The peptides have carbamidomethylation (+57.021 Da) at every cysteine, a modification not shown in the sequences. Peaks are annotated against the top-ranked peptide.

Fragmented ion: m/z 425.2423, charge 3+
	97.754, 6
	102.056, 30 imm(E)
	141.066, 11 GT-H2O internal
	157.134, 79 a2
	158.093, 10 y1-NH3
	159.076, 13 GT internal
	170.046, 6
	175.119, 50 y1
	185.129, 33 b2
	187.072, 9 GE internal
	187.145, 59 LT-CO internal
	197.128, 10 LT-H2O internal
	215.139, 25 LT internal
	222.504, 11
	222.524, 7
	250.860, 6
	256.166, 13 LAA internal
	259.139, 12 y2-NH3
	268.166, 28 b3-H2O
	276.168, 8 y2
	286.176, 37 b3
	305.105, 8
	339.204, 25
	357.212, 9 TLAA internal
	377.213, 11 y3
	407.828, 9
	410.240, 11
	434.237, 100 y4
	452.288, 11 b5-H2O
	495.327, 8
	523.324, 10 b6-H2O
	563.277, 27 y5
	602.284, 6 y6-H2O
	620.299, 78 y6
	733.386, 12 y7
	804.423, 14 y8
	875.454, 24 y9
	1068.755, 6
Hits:
#1 ALTLAALGEGTTR | almost certain
Modifications: none | Monoisotopic mass: 1272.7038 Da | Precursor mass error: +1.0 ppm | Explained intensity: 88% | Backbone bonds with an ion: 11 of 12 | Protein match: Pentafunctional AROM polypeptide (SMACR_02366, A0A8S8ZL03) | Position in protein: 419-431 | Protein's organism: Sordaria macrospora | Precursor neutral mass: 1272.705 Da

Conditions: Species of origin: Sordaria macrospora. Conditions of this sample: genotype: wild type; medium: SWG medium. Enzyme: trypsin. The spectra come from Q Exactive HF, and fragmentation was by HCD.